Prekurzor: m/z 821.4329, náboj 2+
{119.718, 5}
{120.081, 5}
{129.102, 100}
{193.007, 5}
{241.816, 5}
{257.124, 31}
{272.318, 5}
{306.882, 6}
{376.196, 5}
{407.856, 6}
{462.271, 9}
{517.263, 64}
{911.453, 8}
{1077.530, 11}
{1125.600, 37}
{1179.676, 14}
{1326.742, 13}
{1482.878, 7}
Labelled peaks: 517.263 is y_5 | 911.453 is y_9 | 257.124 is b_3 | 1125.600 is b_11 | 129.102 is y_1-18 | 120.081 is imm(F)
Possible peptides:
  AGQFLTIGTHVPSEGK (weak)
Observed mass: 1640.851 Da

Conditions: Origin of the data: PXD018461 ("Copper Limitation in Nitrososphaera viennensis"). Organism(s): Nitrososphaera viennensis EN76. Recorded for this sample: strain: EN76; material: cells; treatment: copper limitation (TETA chelator); time: 13 days; extract: TRIzol protein extract. The protein sample was treated with trypsin for digestion. MS instrument: Q Exactive Plus. Where isotope peaks gave a fragment's charge, it was converted to its singly charged m/z.